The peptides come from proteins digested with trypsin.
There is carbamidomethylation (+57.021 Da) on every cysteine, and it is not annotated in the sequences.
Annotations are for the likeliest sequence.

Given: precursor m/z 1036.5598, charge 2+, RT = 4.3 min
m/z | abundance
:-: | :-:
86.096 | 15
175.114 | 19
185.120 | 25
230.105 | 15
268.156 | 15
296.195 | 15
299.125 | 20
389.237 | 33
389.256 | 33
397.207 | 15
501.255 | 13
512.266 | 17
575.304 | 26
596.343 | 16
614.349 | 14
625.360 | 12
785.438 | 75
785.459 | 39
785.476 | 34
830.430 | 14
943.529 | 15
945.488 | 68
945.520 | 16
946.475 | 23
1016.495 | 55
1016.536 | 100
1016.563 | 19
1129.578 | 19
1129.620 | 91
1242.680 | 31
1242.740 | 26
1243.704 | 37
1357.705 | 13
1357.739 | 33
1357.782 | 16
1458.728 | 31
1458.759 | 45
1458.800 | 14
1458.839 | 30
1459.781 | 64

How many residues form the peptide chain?
It contains 19 residues.

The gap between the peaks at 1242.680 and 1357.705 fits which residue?
Gap 115.025: aspartate (D), residue mass 115.027.

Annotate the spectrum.
y3 (389.256) | y5 (575.304) | y7 (785.459) | y8 (945.488) | y9 (1016.536) | y10 (1129.620) | y11 (1242.680) | y12 (1357.705) | y13 (1458.759) | b6 (614.349) | b8 (830.430) | b9 (943.529) | b4-NH3 (397.207) | b6-H2O (596.343) | imm(L/I) (86.096)

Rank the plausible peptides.
LATQSITDLLACPIADTIR - 0.99